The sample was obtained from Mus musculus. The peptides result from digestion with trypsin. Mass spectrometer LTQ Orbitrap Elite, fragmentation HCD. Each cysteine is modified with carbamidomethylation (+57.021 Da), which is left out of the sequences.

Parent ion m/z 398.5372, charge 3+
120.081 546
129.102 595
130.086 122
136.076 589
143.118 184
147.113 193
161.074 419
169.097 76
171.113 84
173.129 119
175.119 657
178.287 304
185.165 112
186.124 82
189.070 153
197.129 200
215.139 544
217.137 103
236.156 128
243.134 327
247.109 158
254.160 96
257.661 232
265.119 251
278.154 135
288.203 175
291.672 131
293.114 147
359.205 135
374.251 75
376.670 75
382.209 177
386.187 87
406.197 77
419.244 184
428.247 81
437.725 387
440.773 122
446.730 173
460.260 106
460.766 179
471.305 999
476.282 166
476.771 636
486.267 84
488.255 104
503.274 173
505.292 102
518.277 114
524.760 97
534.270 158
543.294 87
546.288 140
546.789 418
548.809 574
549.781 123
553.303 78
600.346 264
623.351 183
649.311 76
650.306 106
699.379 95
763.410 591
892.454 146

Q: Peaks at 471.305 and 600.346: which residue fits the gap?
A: Delta = 129.041; match: glutamate (E) (residue mass 129.043).

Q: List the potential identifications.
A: GMLEYEPAKR
Confidence: 0.99

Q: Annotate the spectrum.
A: y1 = 175.119, y3 = 374.251, y4 = 471.305, y4++ = 236.156, y5 = 600.346, y6 = 763.410, y6++ = 382.209, y7 = 892.454, y7++ = 446.730, y8++ = 503.274, b2 = 189.070, y5-H2O++ = 291.672, y7-H2O++ = 437.725, a2 = 161.074, internal LEY = 406.197, imm(Y) = 136.076